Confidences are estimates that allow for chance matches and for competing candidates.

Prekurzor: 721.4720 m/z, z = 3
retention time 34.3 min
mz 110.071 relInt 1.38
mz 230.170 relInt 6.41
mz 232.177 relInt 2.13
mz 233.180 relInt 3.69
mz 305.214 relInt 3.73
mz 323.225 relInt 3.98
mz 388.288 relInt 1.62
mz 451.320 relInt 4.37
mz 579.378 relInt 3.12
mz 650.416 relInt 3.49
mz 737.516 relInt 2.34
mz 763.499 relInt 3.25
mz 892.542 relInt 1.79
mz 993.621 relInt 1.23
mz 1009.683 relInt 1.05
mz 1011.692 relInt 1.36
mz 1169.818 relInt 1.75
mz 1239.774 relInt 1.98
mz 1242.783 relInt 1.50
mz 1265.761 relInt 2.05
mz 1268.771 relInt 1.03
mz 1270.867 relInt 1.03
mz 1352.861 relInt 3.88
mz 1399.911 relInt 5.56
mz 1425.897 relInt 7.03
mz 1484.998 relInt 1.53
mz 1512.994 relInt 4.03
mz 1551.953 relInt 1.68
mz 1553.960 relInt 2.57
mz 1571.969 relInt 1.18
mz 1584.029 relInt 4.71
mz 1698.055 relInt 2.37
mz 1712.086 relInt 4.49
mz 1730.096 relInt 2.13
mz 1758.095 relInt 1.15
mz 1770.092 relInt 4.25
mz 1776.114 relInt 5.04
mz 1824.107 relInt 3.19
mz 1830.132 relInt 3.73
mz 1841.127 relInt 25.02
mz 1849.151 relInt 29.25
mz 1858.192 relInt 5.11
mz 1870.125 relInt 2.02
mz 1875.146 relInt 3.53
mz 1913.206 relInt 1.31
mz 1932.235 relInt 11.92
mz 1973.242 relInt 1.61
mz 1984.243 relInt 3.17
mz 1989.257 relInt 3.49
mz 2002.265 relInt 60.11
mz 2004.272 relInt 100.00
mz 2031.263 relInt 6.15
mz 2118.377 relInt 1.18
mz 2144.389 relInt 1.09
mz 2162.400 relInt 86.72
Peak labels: 451.320: y1 +K(tmtpro), 579.378: y2 +Q, 650.416: y3 +A, 763.499: y4 +L, 892.542: y5 +E, 1425.897: y7 +K(tmtpro)T, 737.516: b1 +(tmtpro)-K(tmtpro), 1169.818: b2 +K(tmtpro), 1270.867: b3 +T, 1399.911: b4 +E, 1512.994: b5 +L, 1584.029: b6 +A, 1712.086: b7 +Q, 1484.998: a5, 2162.400: precursor, 305.214: whole tag
Possible identities:
1) (tmtpro)-K(tmtpro)K(tmtpro)TELAQK(tmtpro) [90%]
Modified residues: a TMTpro tag on the N-terminus, a TMTpro tag on K1, a TMTpro tag on K2 and a TMTpro tag on K8; Molecular formula: C73[13C]28H176N16[15N]8O25; Calculated mass: 2161.3941 Da; Share of listed intensity explained: 31%; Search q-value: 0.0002; Protein's organism: Rattus norvegicus; Precursor neutral mass: 2161.394 Da; Order not fixed by the main ion series: none

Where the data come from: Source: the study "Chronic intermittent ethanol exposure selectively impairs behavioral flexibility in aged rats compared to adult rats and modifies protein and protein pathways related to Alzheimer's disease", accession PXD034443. Biological source: Rattus norvegicus. Conditions of this sample: material: hippocampus; time: aged (70 weeks old at start); tmt mix: ethanol gavage and water gavage rats; fraction: 20. enzyme=trypsin. Run on Q Exactive HF.